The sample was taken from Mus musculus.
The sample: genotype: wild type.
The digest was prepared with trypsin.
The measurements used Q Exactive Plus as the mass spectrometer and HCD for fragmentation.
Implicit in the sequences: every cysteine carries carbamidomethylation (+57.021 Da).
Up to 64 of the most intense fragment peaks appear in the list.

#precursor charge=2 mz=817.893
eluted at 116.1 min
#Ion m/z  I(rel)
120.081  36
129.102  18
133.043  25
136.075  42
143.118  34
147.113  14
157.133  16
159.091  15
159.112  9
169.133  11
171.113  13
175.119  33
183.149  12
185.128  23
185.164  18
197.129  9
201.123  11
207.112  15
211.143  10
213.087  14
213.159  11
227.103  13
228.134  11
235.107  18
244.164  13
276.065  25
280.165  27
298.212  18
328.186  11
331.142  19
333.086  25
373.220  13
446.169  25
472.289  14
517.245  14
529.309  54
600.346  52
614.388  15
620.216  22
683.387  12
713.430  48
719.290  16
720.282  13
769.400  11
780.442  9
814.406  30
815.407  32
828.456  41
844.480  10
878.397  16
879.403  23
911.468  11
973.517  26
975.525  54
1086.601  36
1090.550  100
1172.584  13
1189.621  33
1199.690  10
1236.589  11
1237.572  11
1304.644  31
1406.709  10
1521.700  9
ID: LGCDVDFDIAGPSIR
Certainty: near certain
Modified residues: only the fixed ones | Theoretical neutral mass: 1633.7770 Da | Intensity explained: 53% | Cleavages seen: 12 of 14 | Organism: Mus musculus | Measured neutral mass: 1633.771 Da | Order not shown by the fragments: P12-I14
Assigned peaks: {"immonium F": 120.081, "immonium C(cam)": 133.043, "a2": 143.118, "IA-CO internal": 157.133, "b2": 171.113, "y1": 175.119, "IA internal": 185.128, "SI internal": 201.123, "CD internal": 276.065, "b3": 331.142, "GCD internal": 333.086, "b4": 446.169, "y4": 472.289, "y5": 529.309, "y6": 600.346, "y7": 713.430, "y8": 828.456, "y9": 975.525, "y10": 1090.550, "y11-NH3": 1172.584, "y11": 1189.621, "y12": 1304.644, "y14": 1521.700}